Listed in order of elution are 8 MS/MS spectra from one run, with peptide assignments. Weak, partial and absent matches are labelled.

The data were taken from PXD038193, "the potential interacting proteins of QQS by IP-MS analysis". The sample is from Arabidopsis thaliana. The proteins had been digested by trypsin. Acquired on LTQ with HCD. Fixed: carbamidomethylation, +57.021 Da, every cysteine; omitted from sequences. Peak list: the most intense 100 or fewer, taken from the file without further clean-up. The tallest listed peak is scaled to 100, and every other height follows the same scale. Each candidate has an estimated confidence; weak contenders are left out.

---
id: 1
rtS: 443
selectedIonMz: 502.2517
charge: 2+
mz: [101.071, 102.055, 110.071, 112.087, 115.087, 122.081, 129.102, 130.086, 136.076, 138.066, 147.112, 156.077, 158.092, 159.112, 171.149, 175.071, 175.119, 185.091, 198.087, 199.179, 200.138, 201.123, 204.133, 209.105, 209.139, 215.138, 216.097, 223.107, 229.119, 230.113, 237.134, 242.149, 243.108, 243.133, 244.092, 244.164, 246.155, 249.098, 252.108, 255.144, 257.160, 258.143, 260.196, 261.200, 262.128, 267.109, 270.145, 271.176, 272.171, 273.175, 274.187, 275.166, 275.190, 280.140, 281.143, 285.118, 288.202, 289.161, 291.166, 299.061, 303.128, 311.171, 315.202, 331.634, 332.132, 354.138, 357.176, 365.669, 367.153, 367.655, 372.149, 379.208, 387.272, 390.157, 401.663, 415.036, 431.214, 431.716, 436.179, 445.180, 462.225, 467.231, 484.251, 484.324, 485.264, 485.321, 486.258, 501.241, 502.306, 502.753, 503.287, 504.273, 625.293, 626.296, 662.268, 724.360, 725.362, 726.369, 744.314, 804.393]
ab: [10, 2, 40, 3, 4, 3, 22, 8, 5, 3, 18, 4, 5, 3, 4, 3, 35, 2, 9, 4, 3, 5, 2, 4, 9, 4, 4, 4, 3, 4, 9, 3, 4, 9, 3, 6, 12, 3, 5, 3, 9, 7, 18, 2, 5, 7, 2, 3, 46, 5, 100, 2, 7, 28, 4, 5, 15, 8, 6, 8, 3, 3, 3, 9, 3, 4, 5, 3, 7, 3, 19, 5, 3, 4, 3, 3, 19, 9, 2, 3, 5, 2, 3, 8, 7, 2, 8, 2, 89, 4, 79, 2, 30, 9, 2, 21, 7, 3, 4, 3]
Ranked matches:
  AAHVYSEAR (prob. 0.99)
Modifications: none
Peak labels: imm(E) (102.055), imm(H) (110.071), imm(R-NH3) (112.087), a2 (115.087), imm(Y) (136.076), y1-NH3 (158.092), y1 (175.119), y4-NH3++ (223.107), y2 (246.155), b3-H2O (262.128), b3 (280.140), b3 13C (281.143), b4 (379.208), y7++ (431.214), y7++ 13C (431.716), y4 (462.225), y5 (625.293), y5 13C (626.296), y6 (724.360), y6 13C (725.362), y6 13C2 (726.369)

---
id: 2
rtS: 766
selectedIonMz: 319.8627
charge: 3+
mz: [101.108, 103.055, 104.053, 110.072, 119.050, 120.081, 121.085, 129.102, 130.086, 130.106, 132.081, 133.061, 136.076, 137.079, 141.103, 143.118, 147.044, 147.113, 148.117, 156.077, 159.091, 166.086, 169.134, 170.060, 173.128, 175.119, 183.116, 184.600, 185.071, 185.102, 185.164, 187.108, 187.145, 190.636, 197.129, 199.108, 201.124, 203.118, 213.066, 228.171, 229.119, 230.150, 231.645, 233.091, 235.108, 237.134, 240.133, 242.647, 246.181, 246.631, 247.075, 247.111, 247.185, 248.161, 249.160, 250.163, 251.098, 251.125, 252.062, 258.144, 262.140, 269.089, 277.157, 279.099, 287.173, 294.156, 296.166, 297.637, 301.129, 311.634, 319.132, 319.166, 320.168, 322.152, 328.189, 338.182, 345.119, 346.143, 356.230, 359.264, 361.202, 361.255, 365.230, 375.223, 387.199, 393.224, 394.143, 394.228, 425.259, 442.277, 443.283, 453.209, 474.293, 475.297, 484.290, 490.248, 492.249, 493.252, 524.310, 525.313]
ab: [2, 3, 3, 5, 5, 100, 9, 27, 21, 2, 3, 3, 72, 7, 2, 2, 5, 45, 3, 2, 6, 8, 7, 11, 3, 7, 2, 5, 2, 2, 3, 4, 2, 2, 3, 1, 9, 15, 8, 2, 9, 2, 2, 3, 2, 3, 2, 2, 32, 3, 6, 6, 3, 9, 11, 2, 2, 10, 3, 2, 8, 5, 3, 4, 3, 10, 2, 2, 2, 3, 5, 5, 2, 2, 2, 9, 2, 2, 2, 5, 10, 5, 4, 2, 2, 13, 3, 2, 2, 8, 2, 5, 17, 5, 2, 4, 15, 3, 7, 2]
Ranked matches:
  KGIGAGIVDK (prob. 0.75)
  DLVDRIVK (prob. 0.05)
  something unlisted (prob. 0.20)
Peak labels (best match): a1 (101.108), y1-H2O (129.102), y1-NH3 (130.086), y1-H2O 13C (130.106), b3-H2O++ (141.103), y1 (147.113), y1 13C (148.117), b6++ (242.647), y2 (262.140), b4 (356.230), y4 (474.293), y4 13C (475.297), b6 (484.290)

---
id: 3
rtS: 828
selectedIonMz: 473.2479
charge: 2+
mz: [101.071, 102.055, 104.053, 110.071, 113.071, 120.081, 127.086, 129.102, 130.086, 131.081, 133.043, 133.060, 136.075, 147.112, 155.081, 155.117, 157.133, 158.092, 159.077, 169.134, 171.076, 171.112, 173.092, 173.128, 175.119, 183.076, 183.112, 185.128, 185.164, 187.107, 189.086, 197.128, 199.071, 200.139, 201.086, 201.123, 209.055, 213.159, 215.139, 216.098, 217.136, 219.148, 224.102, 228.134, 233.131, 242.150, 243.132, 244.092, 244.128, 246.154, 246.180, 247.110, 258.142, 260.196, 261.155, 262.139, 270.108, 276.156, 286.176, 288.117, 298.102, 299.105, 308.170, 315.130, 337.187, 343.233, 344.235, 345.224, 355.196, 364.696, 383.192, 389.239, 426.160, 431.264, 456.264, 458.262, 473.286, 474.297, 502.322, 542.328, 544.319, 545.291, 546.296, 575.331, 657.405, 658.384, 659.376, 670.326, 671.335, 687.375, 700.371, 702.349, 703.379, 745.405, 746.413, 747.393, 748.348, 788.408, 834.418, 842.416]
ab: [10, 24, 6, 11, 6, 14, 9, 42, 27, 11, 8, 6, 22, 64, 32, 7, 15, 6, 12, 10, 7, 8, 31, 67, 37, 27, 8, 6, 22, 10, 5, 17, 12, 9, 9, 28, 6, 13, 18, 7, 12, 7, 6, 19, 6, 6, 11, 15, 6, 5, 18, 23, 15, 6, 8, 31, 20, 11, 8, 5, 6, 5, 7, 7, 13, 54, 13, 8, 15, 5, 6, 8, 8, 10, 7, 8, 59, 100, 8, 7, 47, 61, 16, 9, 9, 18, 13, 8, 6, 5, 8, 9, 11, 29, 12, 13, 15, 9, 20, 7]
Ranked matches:
  EASLSDPVK (prob. 0.99)
Modifications: none
Peak labels: a1 (102.055), y1-H2O (129.102), y1-NH3 (130.086), y1 (147.112), a2 (173.092), b2-H2O (183.076), b2 (201.086), y2 (246.180), b3-H2O (270.108), b3 (288.117), y3 (343.233), y3 13C (344.235), y7-NH3++ (364.696), b4-H2O (383.192), y4 (458.262), y5 (545.291), y5 13C (546.296), y7 (745.405), y7 13C (746.413)

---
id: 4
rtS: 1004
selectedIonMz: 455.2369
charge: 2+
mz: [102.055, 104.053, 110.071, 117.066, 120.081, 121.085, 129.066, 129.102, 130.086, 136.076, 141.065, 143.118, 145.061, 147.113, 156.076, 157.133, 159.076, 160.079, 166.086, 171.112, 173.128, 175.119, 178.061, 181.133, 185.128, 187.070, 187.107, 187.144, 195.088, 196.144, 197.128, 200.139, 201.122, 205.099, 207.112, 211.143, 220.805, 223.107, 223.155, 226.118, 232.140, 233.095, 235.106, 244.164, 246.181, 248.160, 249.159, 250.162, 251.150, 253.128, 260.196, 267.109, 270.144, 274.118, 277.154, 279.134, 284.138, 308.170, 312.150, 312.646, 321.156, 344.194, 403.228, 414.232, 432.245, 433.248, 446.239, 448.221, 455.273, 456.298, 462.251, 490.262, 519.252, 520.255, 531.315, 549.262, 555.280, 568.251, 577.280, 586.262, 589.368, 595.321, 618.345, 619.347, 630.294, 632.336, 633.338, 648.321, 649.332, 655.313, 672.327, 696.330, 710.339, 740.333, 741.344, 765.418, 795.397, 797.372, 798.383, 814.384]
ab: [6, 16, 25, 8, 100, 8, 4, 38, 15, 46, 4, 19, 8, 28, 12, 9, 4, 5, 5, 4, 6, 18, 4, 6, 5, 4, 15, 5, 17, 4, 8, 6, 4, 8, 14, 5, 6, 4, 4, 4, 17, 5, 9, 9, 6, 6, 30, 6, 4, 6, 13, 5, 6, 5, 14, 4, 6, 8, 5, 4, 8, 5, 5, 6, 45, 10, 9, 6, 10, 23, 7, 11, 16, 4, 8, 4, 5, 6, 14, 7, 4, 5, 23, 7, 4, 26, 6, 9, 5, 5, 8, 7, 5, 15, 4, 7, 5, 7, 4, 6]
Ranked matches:
  GSFSVPSTK (prob. 0.99)
Modifications: none
Peak labels: a2 (117.066), imm(F) (120.081), imm(F) 13C (121.085), y1-H2O (129.102), y1-NH3 (130.086), b2 (145.061), y1 (147.113), y2 (248.160), b3-H2O (274.118), y4-H2O (414.232), y4 (432.245), y4 13C (433.248), y5 (531.315), y6 (618.345), y6 13C (619.347), y7 (765.418)

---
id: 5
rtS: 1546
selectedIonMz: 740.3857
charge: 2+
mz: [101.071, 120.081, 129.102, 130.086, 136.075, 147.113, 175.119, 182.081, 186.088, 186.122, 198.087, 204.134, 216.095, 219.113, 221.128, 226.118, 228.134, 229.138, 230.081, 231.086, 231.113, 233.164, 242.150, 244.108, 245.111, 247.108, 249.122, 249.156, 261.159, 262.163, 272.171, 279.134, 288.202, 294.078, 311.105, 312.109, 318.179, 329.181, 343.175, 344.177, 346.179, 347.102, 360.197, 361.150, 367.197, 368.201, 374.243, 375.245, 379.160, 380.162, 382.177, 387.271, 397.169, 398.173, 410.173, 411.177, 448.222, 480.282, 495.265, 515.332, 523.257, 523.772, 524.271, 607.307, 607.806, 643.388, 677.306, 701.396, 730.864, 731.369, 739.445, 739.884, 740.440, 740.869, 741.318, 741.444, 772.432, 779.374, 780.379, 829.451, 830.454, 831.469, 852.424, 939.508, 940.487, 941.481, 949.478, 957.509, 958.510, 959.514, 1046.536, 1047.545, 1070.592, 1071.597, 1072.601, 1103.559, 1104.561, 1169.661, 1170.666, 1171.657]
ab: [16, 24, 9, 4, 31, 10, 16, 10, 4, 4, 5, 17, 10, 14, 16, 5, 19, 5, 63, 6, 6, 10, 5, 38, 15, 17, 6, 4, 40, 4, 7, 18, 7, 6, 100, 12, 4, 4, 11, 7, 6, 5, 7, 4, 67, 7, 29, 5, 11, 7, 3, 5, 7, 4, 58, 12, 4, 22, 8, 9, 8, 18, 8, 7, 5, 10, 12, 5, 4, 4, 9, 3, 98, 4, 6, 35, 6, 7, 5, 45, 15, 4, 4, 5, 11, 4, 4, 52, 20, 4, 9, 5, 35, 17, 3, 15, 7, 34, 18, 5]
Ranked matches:
  YM(ox)VIQGEQGAVIR (prob. 0.99)
Modifications: oxidation on M2
Peak labels: imm(Q) (101.071), imm(Y) (136.075), y1 (175.119), int GAV (228.134), int GAV 13C (229.138), b2-CH4SO (247.108), y2 (288.202), b2 (311.105), b2 13C (312.109), int M(ox)VI (360.197), a3 (382.177), y3 (387.271), b3 (410.173), b3 13C (411.177), a4 (495.265), y5 (515.332), b4 (523.257), y6 (643.388), y7 (772.432), y8 (829.451), y8 13C (830.454), y9-H2O (939.508), y9-NH3 (940.487), y9 (957.509), y9 13C (958.510), y9 13C2 (959.514), y10 (1070.592), y10 13C (1071.597), y10 13C2 (1072.601), y11 (1169.661), y11 13C (1170.666)

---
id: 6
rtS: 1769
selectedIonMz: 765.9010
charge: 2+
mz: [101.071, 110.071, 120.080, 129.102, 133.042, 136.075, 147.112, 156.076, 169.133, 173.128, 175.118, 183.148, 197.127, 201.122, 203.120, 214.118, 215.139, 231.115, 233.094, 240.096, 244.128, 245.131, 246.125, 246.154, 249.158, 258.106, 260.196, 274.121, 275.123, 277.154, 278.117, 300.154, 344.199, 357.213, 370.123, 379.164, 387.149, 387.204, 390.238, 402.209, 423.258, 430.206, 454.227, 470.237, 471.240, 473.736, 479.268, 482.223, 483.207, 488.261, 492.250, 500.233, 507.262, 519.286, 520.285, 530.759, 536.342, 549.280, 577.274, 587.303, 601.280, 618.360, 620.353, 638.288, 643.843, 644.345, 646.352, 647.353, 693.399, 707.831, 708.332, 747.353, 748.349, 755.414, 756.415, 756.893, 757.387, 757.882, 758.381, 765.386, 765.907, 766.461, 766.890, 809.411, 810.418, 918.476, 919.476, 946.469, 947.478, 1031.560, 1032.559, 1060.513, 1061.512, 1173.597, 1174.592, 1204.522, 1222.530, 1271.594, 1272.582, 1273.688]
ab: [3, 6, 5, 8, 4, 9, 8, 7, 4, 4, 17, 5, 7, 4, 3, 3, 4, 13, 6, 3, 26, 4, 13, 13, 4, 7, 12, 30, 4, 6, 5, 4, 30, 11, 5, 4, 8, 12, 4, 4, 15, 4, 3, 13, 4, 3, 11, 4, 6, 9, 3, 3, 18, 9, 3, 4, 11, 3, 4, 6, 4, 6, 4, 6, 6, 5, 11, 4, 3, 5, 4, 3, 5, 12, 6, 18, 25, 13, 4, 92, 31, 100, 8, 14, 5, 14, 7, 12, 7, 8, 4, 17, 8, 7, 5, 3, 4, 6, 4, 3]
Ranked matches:
  QEEIIYHVGSSLR (prob. 0.99)
Modifications: none
Peak labels: a1 (101.071), imm(H) (110.071), imm(Y) (136.075), y1 (175.118), b2-H2O (240.096), int VGS (244.128), int VGS 13C (245.131), b2 (258.106), b3-NH3 (370.123), b3 (387.149), int IIY (390.238), b4-H2O (482.223), b4-NH3 (483.207), b4 (500.233), y5 (519.286), y5 13C (520.285), y6 (618.360), y7 (755.414), y7 13C (756.415), precursor-H2O++ (756.893), precursor-NH3++ (757.387), precursor-NH3++ 13C (757.882), precursor-NH3++ 13C2 (758.381), y8 (918.476), y8 13C (919.476), y9 (1031.560), y9 13C (1032.559), y11 (1273.688)

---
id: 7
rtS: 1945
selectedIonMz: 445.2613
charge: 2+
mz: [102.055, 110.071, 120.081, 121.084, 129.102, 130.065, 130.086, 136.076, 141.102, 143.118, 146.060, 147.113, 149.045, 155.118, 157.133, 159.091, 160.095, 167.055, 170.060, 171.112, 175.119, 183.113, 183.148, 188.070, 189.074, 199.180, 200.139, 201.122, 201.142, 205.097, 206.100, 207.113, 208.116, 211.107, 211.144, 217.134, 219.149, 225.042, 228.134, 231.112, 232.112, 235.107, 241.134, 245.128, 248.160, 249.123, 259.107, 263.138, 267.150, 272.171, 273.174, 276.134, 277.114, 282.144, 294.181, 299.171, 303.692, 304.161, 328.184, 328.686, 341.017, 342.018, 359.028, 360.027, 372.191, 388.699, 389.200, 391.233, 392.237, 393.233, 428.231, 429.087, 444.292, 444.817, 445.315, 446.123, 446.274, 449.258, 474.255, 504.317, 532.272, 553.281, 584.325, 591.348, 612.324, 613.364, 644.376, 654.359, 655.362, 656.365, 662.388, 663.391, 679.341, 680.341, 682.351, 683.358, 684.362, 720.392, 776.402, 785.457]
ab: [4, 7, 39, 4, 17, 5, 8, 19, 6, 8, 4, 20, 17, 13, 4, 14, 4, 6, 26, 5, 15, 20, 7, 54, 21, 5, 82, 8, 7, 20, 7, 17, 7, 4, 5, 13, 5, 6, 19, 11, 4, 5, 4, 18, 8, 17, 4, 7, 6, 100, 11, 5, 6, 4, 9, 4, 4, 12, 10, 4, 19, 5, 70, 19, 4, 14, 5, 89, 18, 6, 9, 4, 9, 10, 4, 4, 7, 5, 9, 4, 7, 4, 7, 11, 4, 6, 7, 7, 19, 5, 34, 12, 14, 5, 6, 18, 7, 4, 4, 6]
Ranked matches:
  NLASIPFK (prob. 0.99)
Modifications: none
Peak labels: imm(F) (120.081), imm(F) 13C (121.084), y1-H2O (129.102), y1-NH3 (130.086), y1 (147.113), a2 (200.139), a2 13C (201.142), b2-NH3 (211.107), b2 (228.134), b3-NH3 (282.144), y2 (294.181), b3 (299.171), y3 (391.233), y3 13C (392.237), y4 (504.317), y5 (591.348), y6-H2O (644.376), y6 (662.388), y6 13C (663.391)

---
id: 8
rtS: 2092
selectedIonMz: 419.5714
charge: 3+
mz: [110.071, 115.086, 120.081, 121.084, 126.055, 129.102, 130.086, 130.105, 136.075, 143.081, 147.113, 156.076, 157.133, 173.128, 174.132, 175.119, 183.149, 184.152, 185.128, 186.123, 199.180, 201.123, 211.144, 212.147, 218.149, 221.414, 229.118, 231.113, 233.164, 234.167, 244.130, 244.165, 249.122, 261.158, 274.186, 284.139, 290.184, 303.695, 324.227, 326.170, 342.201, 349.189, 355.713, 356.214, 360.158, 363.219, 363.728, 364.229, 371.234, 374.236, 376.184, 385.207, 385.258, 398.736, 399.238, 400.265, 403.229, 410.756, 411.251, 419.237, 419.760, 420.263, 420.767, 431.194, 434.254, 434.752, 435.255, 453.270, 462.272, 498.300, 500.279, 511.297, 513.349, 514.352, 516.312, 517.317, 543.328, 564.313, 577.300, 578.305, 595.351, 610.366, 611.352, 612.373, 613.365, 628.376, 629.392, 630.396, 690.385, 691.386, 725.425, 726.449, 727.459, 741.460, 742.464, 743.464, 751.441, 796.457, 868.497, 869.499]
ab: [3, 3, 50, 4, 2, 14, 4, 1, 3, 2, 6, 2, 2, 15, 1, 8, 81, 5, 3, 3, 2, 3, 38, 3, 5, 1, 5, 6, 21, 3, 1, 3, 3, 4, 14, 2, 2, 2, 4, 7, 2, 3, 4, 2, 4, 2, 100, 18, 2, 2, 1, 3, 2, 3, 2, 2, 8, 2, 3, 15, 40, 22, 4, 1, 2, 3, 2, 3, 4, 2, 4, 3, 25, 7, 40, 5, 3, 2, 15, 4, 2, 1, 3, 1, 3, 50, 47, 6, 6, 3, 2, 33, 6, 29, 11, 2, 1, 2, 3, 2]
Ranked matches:
  EFLAATLHINK (prob. 0.40)
  EFIAATIHLNK (prob. 0.40)
  EFIAATLHLNK (prob. 0.05)
  EFLAATIHLNK (prob. 0.05)
Peak labels (best match): imm(H) (110.071), imm(F) (120.081), imm(F) 13C (121.084), y1-H2O (129.102), y1-NH3 (130.086), y1-H2O 13C (130.105), y1 (147.113), y2-NH3 (244.130), a2 (249.122), y2 (261.158), y6++ (363.219), y3 (374.236), y7++ (398.736), y7++ 13C (399.238), y8++ (434.254), y4 (511.297), y6 (725.425), y7 (796.457)
Further peaks fit a co-eluting peptide: FLDLMAK (2+, m/z 419.23): y2 (218.149), y3 (349.189), b3 (376.184), y4 (462.272), y5 (577.300), y6 (690.385)